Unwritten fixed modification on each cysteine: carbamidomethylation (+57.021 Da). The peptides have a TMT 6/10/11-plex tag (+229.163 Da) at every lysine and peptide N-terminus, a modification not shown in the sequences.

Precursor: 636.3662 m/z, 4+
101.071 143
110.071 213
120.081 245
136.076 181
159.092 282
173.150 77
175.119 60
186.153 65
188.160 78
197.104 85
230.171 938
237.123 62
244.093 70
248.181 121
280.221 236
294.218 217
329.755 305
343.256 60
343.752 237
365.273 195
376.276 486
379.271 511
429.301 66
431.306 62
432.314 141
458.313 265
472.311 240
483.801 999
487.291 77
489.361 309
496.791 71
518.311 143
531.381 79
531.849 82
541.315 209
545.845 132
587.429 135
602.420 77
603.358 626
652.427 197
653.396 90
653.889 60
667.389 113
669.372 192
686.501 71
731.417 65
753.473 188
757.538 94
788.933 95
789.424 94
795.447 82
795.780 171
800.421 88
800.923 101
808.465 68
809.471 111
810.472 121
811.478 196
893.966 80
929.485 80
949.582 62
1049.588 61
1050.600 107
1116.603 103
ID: KVAWFDQQN[Deamidated]GRTYLK
Confidence in the match: 0.99
Mods: deamidation on N9 | Molecular formula: C109[13C]12H187N26[15N]3O30 | Theoretical neutral mass: 2541.4312 Da | Precursor mass error: +1.8 ppm | Share of listed intensity explained: 64% | Cleavages seen: 13 of 14 | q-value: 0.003 | Source protein: H1.10 linker histone (H1f10, A0A991ENW0) | Protein positions: 126-140 | Observed mass: 2541.436 Da
Matched peaks: 101.071 immonium Q | 120.081 immonium F | 136.076 immonium Y | 159.092 immonium W | 230.171 whole tag | 244.093 internal DQ | 294.218 b1²⁺ | 343.752 b2²⁺ | 376.276 y1 | 379.271 b3²⁺ | 472.311 b4²⁺ | 483.801 y6²⁺ | 489.361 y2 | 541.315 y7²⁺ | 545.845 b5²⁺ | 587.429 b1 | 603.358 b6²⁺ | 652.427 y3 | 667.389 b7²⁺ | 669.372 y9²⁺ | 686.501 b2 | 731.417 b8²⁺ | 753.473 y4 | 757.538 b3 | 788.933 b9²⁺ | 800.421 y11²⁺ | 800.923 y11²⁺ 13C

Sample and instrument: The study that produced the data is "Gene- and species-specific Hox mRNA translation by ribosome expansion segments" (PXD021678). The sample material stems from Mus musculus. Experimental condition: strain: C3H/10T1/2; material: cell lysate; extract: 4xS1m aptamer RNA pulldown, RNase A eluate. Enzyme used for proteolysis: trypsin. Mass spectrometer LTQ Orbitrap Elite, fragmentation HCD.